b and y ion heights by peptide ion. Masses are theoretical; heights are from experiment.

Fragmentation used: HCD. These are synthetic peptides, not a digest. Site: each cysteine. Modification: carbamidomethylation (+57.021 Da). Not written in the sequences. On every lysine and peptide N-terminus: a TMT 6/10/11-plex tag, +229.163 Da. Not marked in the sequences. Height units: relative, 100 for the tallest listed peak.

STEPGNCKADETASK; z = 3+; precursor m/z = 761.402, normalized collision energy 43
317.202[44] [b1]
376.276[39] [y1]
418.250[44] [b2]
463.308[37] [y2]
534.345[30] [y3]
547.292[100] [b3]
635.393[33] [y4]
666.853[13] [b8++]
701.367[14] [b5]
702.371[8] [b9++]
734.398[9] [y9++]
759.885[34] [b10++]
764.435[46] [y5]
791.419[11] [y10++]
815.410[11] [b6]
824.406[8] [b11++]
868.456[47] [y12++]
879.462[27] [y6]
950.499[19] [y7]

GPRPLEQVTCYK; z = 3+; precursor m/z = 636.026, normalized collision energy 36
270.676[17] [b3++]
350.189[4] [y3++]
376.276[72] [y1]
440.266[39] [b6++]
504.295[73] [b7++]
539.339[69] [y2]
540.346[21] [b3]
553.830[39] [b8++]
604.353[25] [b9++]
684.369[28] [b10++]
699.370[68] [y3]
765.900[11] [b11++]
800.417[100] [y4]
810.443[18] [y11++]
879.525[15] [b6]
899.486[23] [y5]
1007.584[23] [b7]
1027.544[23] [y6]
1106.652[13] [b8]
1156.587[4] [y7]
1366.724[7] [y9]
1367.730[14] [b10]

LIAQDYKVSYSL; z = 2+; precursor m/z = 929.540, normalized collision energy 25
343.254[57] [b1]
456.338[53] [b2]
527.375[27] [b3]
645.895[33] [b7++]
655.434[22] [b4]
695.429[100] [b8++]
738.945[50] [b9++]
770.461[88] [b5]
820.477[93] [b10++]
863.993[78] [b11++]
1088.619[46] [y7]
1203.646[14] [y8]
1331.704[14] [y9]
1402.742[32] [y10]
1515.826[24] [y11]

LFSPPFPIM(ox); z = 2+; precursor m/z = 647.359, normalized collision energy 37
166.053[49] [y1]
279.137[20] [y2]
343.254[22] [b1]
376.190[60] [y3]
490.323[34] [b2]
523.258[1] [y4]
577.355[100] [b3]
674.407[6] [b4]
717.364[1] [y6]
771.460[3] [b5]
918.529[47] [b6]
1128.666[1] [b8]

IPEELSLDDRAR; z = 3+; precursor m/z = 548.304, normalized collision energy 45
175.119[60] [y1]
201.632[35] [y3++]
246.156[31] [y2]
259.146[49] [y4++]
316.659[2] [y5++]
343.254[100] [b1]
373.201[2] [y6++]
402.257[17] [y3]
416.717[4] [y7++]
440.307[4] [b2]
473.259[6] [y8++]
517.284[9] [y4]
537.781[4] [y9++]
569.350[38] [b3]
602.302[3] [y10++]
650.828[13] [y11++]
698.392[31] [b4]
745.395[1] [y6]
811.476[4] [b5]
832.427[2] [y7]
898.508[2] [b6]

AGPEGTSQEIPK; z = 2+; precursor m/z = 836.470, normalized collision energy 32
301.207[14] [b1]
358.229[10] [b2]
376.276[6] [y1]
473.328[100] [y2]
584.324[14] [b4]
586.413[12] [y3]
641.346[4] [b5]
657.859[2] [y10++]
686.370[3] [y11++]
715.455[4] [y4]
742.393[6] [b6]
829.425[4] [b7]
843.514[3] [y5]
930.546[5] [y6]
957.484[5] [b8]
1031.593[1] [y7]
1086.526[27] [b9]
1088.615[6] [y8]
1199.611[25] [b10]
1314.710[4] [y10]
1371.732[5] [y11]

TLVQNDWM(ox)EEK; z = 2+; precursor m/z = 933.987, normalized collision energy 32
331.218[60] [b1]
376.276[60] [y1]
444.302[88] [b2]
505.318[41] [y2]
543.370[84] [b3]
634.361[27] [y3]
671.429[44] [b4]
781.396[7] [y4]
785.472[20] [b5]
900.499[100] [b6]
967.476[24] [y5]
1082.503[6] [y6]
1086.578[18] [b7]
1196.546[9] [y7]
1233.614[3] [b8]
1324.604[13] [y8]
1362.656[4] [b9]
1423.672[7] [y9]
1491.699[5] [b10]
1536.757[5] [y10]